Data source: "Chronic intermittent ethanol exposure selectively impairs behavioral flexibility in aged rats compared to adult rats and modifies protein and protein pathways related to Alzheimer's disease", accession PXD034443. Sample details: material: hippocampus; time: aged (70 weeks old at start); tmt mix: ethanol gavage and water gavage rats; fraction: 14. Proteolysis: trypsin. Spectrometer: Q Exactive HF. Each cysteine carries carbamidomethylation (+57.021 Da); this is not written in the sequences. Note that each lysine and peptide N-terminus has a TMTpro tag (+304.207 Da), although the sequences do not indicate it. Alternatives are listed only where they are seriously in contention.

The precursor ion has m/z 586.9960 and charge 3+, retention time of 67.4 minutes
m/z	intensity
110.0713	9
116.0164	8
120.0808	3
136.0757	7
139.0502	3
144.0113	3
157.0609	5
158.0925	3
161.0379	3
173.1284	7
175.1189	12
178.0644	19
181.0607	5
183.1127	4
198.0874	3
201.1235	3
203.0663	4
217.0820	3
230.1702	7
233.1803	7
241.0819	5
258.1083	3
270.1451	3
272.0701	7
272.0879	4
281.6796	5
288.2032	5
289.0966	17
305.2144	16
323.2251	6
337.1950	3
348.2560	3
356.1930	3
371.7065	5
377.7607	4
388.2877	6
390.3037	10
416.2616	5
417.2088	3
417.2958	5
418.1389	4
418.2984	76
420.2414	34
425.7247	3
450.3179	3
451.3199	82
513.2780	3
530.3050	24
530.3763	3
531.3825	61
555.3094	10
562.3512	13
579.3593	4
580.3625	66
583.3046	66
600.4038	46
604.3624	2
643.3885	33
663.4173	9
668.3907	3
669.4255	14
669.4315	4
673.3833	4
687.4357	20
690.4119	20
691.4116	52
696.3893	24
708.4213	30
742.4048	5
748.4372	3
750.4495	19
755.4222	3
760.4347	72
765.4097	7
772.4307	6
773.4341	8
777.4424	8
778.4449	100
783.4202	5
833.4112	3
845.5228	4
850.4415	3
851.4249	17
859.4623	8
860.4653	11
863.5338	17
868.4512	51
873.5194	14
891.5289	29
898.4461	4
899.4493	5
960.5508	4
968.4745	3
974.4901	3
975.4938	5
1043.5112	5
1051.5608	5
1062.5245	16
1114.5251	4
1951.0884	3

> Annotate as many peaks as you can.
451.32 y1; 580.36 y2; 708.42 y3; 868.45 y4; 418.30 b1; 531.38 b2; 691.41 b3; 778.44 b4; 891.53 b5; 1051.56 b6; 562.35 y2-H2O; 281.68 y2-H2O++; 690.41 y3-H2O; 850.44 y4-H2O; 851.42 y4-NH3; 425.72 y4-H2O++; 760.43 b4-H2O; 873.52 b5-H2O; 390.30 a1; 663.42 a3; 750.45 a4; 863.53 a5; 173.13 int. SI-CO; 183.11 int. SI-H2O; 201.12 int. SI; 258.11 int. QE; 289.10 int. CQ; 418.14 int. CQE; 305.21 intact tag

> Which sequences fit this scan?
LLCSICQEK (0.99)

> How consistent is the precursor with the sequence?
Computed m/z 586.9961, giving -0.2 ppm error.

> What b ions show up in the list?
b1, b2, b3, b4, b5 and b6.

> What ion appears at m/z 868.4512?
The ion y4 accounts for m/z 868.4512: the last 4 residues (CQEK), charge 1+.

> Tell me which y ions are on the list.
y1, y2, y3 and y4.